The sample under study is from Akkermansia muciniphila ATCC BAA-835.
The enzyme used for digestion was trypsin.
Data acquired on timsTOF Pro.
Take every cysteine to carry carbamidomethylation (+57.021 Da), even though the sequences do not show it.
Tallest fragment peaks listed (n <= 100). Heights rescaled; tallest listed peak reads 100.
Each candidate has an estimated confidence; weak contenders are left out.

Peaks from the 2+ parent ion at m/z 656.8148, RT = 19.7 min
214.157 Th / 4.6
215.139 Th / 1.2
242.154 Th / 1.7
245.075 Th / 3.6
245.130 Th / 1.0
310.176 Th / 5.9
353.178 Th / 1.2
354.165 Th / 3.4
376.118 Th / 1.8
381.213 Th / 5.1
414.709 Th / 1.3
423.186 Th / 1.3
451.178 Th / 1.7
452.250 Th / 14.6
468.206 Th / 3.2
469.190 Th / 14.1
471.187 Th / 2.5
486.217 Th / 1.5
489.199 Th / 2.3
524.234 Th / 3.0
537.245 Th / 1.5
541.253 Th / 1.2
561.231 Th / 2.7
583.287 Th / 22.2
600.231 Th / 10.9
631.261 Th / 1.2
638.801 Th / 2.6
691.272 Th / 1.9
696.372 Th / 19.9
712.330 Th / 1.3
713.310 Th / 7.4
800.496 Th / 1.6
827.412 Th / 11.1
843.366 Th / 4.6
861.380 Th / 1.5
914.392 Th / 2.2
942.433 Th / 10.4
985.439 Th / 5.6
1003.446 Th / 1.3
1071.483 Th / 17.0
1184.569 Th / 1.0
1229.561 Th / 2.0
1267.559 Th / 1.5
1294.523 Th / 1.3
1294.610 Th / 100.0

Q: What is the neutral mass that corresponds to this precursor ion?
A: The value is 1311.615 Da, the product of (m/z − 1.00728) and 2.

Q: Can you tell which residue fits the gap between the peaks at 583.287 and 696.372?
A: Peak-to-peak difference 113.085; matches leucine or isoleucine (L/I), residue mass 113.084.

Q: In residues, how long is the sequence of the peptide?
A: 11 residues long.

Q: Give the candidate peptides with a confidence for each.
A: QIEDMLMAAYK
Confidence in the match: 0.99

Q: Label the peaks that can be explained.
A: 214.157 a2 | 242.154 b2 | 245.075 int(ED) | 245.130 int(ML) | 310.176 y2 | 353.178 b3-H2O | 354.165 b3-NH3 | 376.118 int(EDM) | 381.213 y3 | 452.250 y4 | 468.206 b4-H2O | 469.190 b4-NH3 | 486.217 b4 | 489.199 int(IEDM) | 583.287 y5 | 600.231 b5-NH3 | 696.372 y6 | 712.330 b6-H2O | 713.310 b6-NH3 | 827.412 y7 | 843.366 b7-H2O | 861.380 b7 | 942.433 y8 | 985.439 b9-H2O | 1003.446 b9 | 1071.483 y9 | 1184.569 y10

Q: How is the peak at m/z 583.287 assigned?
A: The peak at m/z 583.287 comes from y5, that is, the last 5 residues (MAAYK), charge 1+.

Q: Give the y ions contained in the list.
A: y2, y3, y4, y5, y6, y7, y8, y9 and y10.